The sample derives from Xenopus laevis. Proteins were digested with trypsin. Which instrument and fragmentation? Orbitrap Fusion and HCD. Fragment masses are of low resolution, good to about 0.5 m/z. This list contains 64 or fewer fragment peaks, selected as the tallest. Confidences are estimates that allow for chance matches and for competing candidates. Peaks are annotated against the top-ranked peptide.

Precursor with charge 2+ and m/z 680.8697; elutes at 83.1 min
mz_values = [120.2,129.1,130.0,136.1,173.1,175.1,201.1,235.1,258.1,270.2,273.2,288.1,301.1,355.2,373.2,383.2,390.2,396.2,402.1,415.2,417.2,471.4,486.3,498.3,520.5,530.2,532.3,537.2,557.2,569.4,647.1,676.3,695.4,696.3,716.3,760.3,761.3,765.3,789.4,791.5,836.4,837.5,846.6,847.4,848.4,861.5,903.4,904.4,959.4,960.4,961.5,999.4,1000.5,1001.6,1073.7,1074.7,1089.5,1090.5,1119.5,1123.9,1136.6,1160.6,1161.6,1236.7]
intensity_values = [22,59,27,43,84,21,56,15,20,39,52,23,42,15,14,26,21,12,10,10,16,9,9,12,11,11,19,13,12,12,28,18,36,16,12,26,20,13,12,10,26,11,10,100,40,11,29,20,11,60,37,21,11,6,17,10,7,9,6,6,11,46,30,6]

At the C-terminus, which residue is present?
Arginine, written R.

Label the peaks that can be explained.
y1 = 175.1, y3 = 417.2, y4 = 532.3, y6 = 760.3, y7 = 847.4, y8 = 960.4, y9 = 1073.7, y9^2 = 537.2, y10 = 1160.6, b2 = 201.1, b3 = 288.1, b3-H2O = 270.2, b4-H2O = 383.2, a2 = 173.1, a4 = 373.2, a5 = 486.3, y7 M+1 = 848.4, y8 M+1 = 961.5, y9 M+1 = 1074.7, y10 M+1 = 1161.6

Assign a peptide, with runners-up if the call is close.
SLSLLSLDDIER (99%)

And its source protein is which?
Ubiquitin-like protein 4A (ubl4a, Q0D261), residues 117 to 128 (other genes whose proteins hold it: 1).

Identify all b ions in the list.
b2 and b3.

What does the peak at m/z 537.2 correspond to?
m/z 537.2 is assigned as y9^2, that is, the last 9 residues (LLSLDDIER), charge 2+.